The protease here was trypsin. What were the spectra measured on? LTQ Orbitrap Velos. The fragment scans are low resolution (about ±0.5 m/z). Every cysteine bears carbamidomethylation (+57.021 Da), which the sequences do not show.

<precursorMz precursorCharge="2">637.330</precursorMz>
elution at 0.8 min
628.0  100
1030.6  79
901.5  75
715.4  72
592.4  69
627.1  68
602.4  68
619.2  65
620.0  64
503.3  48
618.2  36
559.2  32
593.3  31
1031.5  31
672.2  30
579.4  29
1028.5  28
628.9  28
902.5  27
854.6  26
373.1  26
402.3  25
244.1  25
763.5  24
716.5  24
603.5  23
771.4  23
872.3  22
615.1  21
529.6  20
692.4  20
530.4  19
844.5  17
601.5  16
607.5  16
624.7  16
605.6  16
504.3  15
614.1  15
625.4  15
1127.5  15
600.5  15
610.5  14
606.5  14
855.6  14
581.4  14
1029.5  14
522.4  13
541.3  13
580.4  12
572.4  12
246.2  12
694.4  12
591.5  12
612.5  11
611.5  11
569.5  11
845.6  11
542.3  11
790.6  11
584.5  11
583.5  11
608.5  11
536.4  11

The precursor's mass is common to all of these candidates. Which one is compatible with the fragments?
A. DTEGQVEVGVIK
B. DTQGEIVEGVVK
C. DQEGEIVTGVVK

Option: C; peptide: DQEGEIVTGVVK. The number of matched b and y ions is 3 for A, 7 for B and 17 for C.

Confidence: high
Explained peaks:
b2	244.1
y2	246.2
b3	373.1
y4	402.3
y5	503.3
y5+i	504.3
b5-H2O	541.3
b5	559.2
y6	602.4
y6+i	603.5
precursor-H2O^2	628.0
b6	672.2
y7	715.4
y7+i	716.5
b7	771.4
y8	844.5
y8+i	845.6
b8	872.3
y9	901.5
y9+i	902.5
b10	1028.5
b10+i	1029.5
y10	1030.6
y10+i	1031.5
b11	1127.5